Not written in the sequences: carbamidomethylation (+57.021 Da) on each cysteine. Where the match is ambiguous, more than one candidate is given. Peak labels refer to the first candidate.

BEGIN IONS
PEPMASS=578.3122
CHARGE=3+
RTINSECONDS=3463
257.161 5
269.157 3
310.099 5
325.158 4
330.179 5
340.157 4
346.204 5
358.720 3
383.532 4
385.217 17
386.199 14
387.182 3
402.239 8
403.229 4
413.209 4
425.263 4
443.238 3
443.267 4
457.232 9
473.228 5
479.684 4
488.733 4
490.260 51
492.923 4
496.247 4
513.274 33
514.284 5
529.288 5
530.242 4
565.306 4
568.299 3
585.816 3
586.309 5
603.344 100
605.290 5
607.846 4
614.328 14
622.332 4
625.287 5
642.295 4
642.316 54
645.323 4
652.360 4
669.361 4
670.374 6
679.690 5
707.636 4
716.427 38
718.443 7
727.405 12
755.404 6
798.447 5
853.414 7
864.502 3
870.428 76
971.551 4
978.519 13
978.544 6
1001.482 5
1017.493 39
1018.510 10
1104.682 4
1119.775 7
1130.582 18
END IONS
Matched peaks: 257.161 is y2-H2O, 358.720 is y6(2+), 385.217 is b3, 386.199 is y3-NH3, 403.229 is y3, 473.228 is y4-NH3, 490.260 is y4, 496.247 is b4-NH3, 513.274 is b4, 586.309 is y5-NH3, 603.344 is y5, 622.332 is b10(2+), 625.287 is b5-NH3, 642.316 is b5, 716.427 is y6, 727.405 is a6, 755.404 is b6, 853.414 is b7-NH3, 870.428 is b7, 978.519 is y8, 1017.493 is b8, 1130.582 is b9
Ranking:
- RLDQELDFILSQQK [0.99]
Monoisotopic mass: 1731.9155 Da; Share of listed intensity explained: 71%; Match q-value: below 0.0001; Protein's organism: Homo sapiens; Neutral mass: 1731.915 Da; Order not fixed by the main ion series: R1-D3, Q12-K14

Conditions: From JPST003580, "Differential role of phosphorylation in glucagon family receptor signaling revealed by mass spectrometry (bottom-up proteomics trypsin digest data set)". Sample organism: Homo sapiens. Recorded for this sample: strain: FreeStyle 293-F; material: cells; treatment: glucagon (1-29); dose: 1 µM; time: 10 min. Digestion was done with trypsin.